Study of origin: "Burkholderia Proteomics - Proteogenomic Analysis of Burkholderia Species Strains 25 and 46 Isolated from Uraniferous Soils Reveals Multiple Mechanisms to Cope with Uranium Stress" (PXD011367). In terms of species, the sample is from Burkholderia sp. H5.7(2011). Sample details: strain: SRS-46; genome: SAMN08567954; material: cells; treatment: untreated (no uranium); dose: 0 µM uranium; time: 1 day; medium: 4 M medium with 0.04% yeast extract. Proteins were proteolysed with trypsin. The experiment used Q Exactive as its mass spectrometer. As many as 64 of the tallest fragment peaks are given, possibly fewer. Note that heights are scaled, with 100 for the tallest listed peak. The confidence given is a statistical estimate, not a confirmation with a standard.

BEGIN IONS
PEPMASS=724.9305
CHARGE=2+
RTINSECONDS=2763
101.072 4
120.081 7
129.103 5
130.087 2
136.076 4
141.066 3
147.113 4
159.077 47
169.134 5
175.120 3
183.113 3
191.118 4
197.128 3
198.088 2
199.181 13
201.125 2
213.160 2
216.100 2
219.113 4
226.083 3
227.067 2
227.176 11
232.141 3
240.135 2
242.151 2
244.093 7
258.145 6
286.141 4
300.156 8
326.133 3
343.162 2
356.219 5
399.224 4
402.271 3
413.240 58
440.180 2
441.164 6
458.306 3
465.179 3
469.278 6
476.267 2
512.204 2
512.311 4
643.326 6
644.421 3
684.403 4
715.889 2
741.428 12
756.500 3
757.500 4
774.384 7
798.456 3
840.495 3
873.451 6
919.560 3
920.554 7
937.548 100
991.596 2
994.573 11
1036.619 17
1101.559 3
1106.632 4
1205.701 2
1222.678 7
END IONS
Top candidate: ILE(cam)VPVGPELIGR 90%
Molecular formula: C66H113N17O19 | Calculated mass: 1447.8399 Da | Mass error: +4.5 ppm | Share of listed intensity explained: 58% | Bond coverage: 9 of 12 | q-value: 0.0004 | Order not fixed by the main ion series: P8-E9
Peaks accounted for: 169.13 (internal-VP-CO); 175.12 (y1); 197.13 (internal-VP); 199.18 (a2); 227.18 (b2); 232.14 (y2); 258.15 (internal-E(cam)V-CO); 286.14 (internal-E(cam)V); 300.16 (internal-LE(cam)); 356.22 (internal-ELI); 399.22 (internal-LE(cam)V); 413.24 (b3); 458.31 (y4); 469.28 (y9^2); 512.31 (b4); 684.40 (y6); 741.43 (y7); 840.50 (y8); 937.55 (y9); 1036.62 (y10); 1222.68 (y11)